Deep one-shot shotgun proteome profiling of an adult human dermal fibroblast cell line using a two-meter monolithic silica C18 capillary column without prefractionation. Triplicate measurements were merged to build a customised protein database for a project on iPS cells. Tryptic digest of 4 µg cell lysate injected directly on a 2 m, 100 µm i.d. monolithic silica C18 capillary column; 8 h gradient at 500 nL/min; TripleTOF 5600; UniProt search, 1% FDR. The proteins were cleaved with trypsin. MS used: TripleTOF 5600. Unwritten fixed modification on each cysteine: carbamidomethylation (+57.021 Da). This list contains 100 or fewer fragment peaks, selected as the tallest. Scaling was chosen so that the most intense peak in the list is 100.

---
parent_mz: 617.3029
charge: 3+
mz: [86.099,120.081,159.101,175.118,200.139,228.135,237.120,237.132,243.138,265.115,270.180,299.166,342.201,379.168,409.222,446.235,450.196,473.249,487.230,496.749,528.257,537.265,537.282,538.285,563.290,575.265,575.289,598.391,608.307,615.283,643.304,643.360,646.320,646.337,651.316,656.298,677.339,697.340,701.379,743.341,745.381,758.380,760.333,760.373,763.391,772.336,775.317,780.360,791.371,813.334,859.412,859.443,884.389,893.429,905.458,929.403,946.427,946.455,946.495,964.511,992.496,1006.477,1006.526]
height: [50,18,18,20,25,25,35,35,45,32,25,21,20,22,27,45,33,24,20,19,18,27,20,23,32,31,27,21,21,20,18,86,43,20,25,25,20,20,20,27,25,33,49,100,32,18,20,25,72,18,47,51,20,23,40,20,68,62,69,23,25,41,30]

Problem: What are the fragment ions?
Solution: 446.235 is y4, 575.289 is y5, 646.320 is y6, 760.373 is y7, 859.412 is y8, 946.455 is y9, 265.115 is b2, 379.168 is b3, 450.196 is b4, 563.290 is b5, 791.371 is b7, 743.341 is y7-17, 237.120 is a2, 86.099 is Imm-L/I

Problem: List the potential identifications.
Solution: TYNALNNLSVNAENQGK
Probability correct: 0.99

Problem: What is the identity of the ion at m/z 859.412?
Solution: Peak at m/z 859.412, assigned y8: the last 8 residues (VNAENQGK), charge 1+.